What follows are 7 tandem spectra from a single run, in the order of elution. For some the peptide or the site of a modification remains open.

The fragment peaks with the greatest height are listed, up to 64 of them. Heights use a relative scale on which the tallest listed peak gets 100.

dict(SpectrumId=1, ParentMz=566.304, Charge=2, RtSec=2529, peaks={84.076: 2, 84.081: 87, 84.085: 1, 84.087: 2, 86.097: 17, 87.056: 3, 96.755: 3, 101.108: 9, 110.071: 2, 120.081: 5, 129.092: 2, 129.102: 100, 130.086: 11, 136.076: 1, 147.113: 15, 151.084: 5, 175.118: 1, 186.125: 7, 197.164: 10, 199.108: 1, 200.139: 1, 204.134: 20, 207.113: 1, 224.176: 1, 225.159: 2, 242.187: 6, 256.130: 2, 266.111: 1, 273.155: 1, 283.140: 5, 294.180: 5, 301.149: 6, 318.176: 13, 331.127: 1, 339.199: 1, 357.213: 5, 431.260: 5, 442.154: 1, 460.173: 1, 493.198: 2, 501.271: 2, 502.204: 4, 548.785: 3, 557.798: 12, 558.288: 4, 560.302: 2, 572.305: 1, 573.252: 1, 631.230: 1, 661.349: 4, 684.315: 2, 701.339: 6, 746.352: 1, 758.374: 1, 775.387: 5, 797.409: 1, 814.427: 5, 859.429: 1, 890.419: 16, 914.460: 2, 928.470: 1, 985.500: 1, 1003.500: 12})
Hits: {"KLDNTEINGK": "confident, 99%"}
Modifications: none | Formula: C47H82N14O18 | Explained intensity: 81%
Explained peaks: 129.102 [y1-H2O]; 84.081 [imm. K-NH3]; 204.134 [y2]; 86.097 [imm. L/I]; 890.419 [y8]; 147.113 [y1]; 318.176 [y3]; 1003.500 [y9]; 130.086 [y1-NH3]; 101.108 [a1]; 186.125 [y2-H2O]; 242.187 [b2]; 301.149 [y3-NH3]; 701.339 [b6]; 431.260 [y4]; 775.387 [y7]; 357.213 [b3]; 814.427 [b7]; 661.349 [y6]; 87.056 [imm. N]; 684.315 [b6-NH3]; 560.302 [y5]; 225.159 [b2-NH3]; 224.176 [b2-H2O]; 928.470 [b8]; 985.500 [b9]; 339.199 [b3-H2O]; 758.374 [y7-NH3]; 797.409 [b7-NH3]; 572.305 [b5]

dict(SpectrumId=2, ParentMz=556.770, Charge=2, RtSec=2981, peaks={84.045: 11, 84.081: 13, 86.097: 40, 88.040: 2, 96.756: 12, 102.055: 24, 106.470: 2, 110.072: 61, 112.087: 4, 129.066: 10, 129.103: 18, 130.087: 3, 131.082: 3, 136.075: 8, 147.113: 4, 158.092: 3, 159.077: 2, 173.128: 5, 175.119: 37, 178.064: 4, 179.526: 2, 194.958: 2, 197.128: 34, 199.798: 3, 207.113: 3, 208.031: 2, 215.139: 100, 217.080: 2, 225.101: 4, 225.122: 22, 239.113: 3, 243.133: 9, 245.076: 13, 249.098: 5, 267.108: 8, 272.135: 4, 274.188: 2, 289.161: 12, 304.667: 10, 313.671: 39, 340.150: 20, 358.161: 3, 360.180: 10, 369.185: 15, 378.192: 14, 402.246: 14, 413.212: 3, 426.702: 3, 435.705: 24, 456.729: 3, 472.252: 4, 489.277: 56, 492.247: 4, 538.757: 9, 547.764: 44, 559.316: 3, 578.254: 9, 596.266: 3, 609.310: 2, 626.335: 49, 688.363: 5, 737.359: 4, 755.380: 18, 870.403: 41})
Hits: {"EIDEHSLNR": "confident, 99%"}
Modifications: none | Formula: C45H73N15O18 | Explained intensity: 80%
Explained peaks: 215.139 [a2]; 110.072 [imm. H]; 489.277 [y4]; 626.335 [y5]; 547.764 [p-H2O++]; 870.403 [y7]; 86.097 [imm. L/I]; 313.671 [y5++]; 175.119 [y1]; 435.705 [y7++]; 102.055 [a1]; 225.122 [b2-H2O]; 340.150 [b3-H2O]; 755.380 [y6]; 369.185 [y6-H2O++]; 378.192 [y6++]; 402.246 [y3]; 245.076 [internal DE]; 289.161 [y2]; 84.045 [imm. E-H2O]; 304.667 [y5-H2O++]; 243.133 [b2]; 267.108 [internal EH]; 249.098 [internal EH-H2O]; 272.135 [y2-NH3]; 112.087 [imm. R-NH3]; 492.247 [y8++]; 472.252 [y4-NH3]; 239.113 [internal EH-CO]; 358.161 [b3]; 426.702 [y7-H2O++]; 158.092 [y1-NH3]; 609.310 [y5-NH3]; 88.040 [imm. D]; 217.080 [internal DE-CO]

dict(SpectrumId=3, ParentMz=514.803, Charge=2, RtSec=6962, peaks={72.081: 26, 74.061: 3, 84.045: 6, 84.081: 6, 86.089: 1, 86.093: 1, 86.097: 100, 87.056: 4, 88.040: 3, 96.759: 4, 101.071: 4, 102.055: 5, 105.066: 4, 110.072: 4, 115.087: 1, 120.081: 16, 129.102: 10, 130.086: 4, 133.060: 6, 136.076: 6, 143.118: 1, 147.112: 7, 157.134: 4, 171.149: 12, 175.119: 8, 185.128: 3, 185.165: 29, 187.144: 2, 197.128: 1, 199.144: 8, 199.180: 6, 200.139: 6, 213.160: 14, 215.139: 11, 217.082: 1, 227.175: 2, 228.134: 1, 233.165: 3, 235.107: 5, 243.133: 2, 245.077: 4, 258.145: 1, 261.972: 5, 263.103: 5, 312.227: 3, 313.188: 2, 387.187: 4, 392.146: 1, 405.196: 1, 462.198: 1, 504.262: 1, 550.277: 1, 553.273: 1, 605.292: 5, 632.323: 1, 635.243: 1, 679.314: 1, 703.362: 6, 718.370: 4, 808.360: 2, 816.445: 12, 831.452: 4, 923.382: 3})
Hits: {"LVLAQVEEK": "confident, 99%"}
Modifications: none | Formula: C46H81N11O15 | Explained intensity: 62%
Explained peaks: 86.097 [imm. L/I]; 185.165 [a2]; 72.081 [imm. V]; 213.160 [b2]; 816.445 [y7]; 129.102 [y1-H2O]; 147.112 [y1]; 703.362 [y6]; 84.081 [imm. K-NH3]; 200.139 [internal QV-CO]; 84.045 [imm. E-H2O]; 102.055 [imm. E]; 157.134 [internal LA-CO]; 101.071 [imm. Q]; 130.086 [y1-NH3]; 387.187 [y3-H2O]; 185.128 [internal LA]; 313.188 [internal LAQ]; 228.134 [internal QV]; 405.196 [y3]; 258.145 [y2-H2O]; 504.262 [y4]; 632.323 [y5]
Probable co-eluting peptide: IEDFIDEESC[Carbamidomethyl]KR, 3+, precursor 514.24. Ions: 175.119 [y1]; 243.133 [b2]; 550.277 [y4]; 679.314 [y5]; 808.360 [y6]; 923.382 [y7]

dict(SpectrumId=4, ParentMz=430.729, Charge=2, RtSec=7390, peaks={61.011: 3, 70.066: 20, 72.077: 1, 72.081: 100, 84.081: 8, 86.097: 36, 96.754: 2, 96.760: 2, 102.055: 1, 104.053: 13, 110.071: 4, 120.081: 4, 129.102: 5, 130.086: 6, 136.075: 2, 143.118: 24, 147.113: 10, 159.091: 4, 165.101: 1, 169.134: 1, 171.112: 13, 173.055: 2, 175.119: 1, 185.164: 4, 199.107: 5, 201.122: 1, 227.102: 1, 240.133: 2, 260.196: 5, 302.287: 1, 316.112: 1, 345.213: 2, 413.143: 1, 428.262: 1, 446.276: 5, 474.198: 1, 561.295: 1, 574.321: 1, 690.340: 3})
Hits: {"VAEDWLK": "confident, 99%"}
Modifications: none | Formula: C40H61N9O12 | Explained intensity: 75%
Explained peaks: 72.081 [imm. V]; 86.097 [imm. L/I]; 143.118 [a2]; 171.112 [b2]; 147.113 [y1]; 84.081 [imm. K-NH3]; 130.086 [y1-NH3]; 260.196 [y2]; 129.102 [y1-H2O]; 446.276 [y3]; 159.091 [imm. W]; 690.340 [y5]; 102.055 [imm. E]; 561.295 [y4]; 428.262 [y3-H2O]; 316.112 [internal AED]

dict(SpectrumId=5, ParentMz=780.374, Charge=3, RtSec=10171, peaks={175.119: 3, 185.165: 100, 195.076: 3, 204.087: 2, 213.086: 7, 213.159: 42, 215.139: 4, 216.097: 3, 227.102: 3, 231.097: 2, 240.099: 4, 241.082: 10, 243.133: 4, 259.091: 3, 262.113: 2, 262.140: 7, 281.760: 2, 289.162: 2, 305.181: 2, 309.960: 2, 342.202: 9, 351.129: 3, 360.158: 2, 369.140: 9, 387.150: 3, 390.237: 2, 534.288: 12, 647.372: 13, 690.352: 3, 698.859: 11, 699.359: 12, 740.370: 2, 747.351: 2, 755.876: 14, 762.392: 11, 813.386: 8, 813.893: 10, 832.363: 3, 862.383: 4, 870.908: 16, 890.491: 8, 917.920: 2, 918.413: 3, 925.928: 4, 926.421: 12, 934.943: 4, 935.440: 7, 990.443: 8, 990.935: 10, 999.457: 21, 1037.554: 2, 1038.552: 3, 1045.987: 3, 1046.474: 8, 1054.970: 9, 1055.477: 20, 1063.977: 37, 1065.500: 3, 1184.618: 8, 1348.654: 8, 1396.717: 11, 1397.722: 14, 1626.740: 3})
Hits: {"VIEEQDDNPDFFKDLGSKDK": "confident, 99%"}
Modifications: none | Formula: C102H155N25O38 | Explained intensity: 88%
Explained peaks: 185.165 [a2]; 213.159 [b2]; 1063.977 [y18++]; 999.457 [y17++]; 1055.477 [y18-NH3++]; 870.908 [y15++]; 1397.722 [y12 isotope]; 755.876 [y13++]; 647.372 [y6]; 699.359 [y12++ isotope]; 534.288 [y5]; 926.421 [y16-NH3++]; 698.859 [y12++]; 1396.717 [y12]; 762.392 [y7]; 990.935 [y17-NH3++]; 241.082 [internal EE-H2O]; 813.893 [y14++ isotope]; 342.202 [b3]; 1054.970 [y18-H2O++]; 369.140 [internal EEQ-H2O]; 890.491 [y8]; 1184.618 [y10]; 990.443 [y17-H2O++]; 813.386 [y14++]; 935.440 [y16++ isotope]; 262.140 [y2]; 213.086 [internal PD]; 243.133 [internal IE]; 934.943 [y16++]; 925.928 [y16-H2O++]; 862.383 [y15-NH3++]; 215.139 [internal IE-CO]; 690.352 [y12-NH3++]; 387.150 [internal EEQ]; 259.091 [internal EE]; 390.237 [y3]; 747.351 [y19+++]; 231.097 [internal EE-CO]; 1037.554 [y9]

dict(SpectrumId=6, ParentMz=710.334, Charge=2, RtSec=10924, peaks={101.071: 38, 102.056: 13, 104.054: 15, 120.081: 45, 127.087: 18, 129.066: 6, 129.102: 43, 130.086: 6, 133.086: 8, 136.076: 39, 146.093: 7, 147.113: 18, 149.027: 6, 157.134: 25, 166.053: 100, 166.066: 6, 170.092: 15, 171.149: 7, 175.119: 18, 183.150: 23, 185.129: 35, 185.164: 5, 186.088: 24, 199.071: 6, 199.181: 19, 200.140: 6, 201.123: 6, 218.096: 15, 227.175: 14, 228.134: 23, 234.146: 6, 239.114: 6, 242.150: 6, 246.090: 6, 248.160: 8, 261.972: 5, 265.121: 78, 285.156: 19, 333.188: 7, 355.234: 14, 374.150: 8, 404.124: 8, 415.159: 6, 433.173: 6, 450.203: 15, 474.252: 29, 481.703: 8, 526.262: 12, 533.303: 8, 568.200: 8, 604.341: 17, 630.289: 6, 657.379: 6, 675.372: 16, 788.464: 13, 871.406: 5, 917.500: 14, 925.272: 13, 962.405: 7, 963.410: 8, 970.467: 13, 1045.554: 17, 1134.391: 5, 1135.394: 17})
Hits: {"LLQC[Carbamidomethyl]DPSGVGQVM[Oxidation]": "confident, 99%"}
Modifications: carbamidomethylation on C4 and oxidation on M13 | Formula: C58H98N16O21S2 | Explained intensity: 37%
Explained peaks: 166.053 [y1]; 265.121 [y2]; 101.071 [imm. Q]; 199.181 [a2]; 285.156 [internal VGQ]; 450.203 [y4]; 104.054 [imm. M]; 355.234 [b3]; 227.175 [b2]; 102.056 [y1-CH4SO]; 970.467 [b9]; 526.262 [internal PSGVGQ]; 404.124 [internal QC[Carbamidomethyl]D]; 201.123 [y2-CH4SO]; 433.173 [y4-NH3]; 630.289 [b5]

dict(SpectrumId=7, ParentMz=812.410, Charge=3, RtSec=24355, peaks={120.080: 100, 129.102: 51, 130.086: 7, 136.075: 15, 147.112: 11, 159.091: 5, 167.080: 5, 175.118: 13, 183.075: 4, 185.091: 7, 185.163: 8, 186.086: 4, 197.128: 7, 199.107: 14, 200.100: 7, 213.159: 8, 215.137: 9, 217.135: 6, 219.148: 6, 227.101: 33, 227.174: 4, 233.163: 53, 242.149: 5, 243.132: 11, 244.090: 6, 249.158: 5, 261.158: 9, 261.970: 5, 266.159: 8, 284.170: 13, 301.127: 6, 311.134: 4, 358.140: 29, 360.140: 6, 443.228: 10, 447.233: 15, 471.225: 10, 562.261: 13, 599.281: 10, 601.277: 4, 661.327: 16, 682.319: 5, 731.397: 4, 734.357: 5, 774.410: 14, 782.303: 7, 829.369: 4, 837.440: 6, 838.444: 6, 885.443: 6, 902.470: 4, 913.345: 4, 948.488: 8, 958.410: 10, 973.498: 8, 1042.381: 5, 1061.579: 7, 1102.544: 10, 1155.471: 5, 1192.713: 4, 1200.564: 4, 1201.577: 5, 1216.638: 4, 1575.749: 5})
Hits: {"KIVGGEITLGQLALEMSDC[Carbamidomethyl]SSAR": "possible, 60%", "other": "possible, 40%"}
Explained peaks: 175.118 [y1]; 782.303 [y7]; 219.148 [b5-H2O++]; 1155.471 [y10]; 1042.381 [y9]; 913.345 [y8]
Probable co-eluting peptide: FLPEMIQTEEIEAQIVDYHK, 3+, precursor 811.74. Ions: 147.112 [y1]; 261.158 [b2]; 284.170 [y2]; 447.233 [y3]; 562.261 [y4]; 661.327 [y5]; 774.410 [y6]; 902.470 [y7]; 973.498 [y8]; 1102.544 [y9]

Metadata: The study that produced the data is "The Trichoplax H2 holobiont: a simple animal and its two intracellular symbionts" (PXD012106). Sample species: Trichoplax sp. H2. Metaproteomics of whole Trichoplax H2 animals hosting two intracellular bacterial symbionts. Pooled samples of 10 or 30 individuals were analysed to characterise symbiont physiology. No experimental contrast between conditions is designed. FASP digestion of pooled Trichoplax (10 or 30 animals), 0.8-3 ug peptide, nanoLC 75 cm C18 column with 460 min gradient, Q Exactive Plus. Peptides were generated by digestion with trypsin. Fragmentation was done with HCD.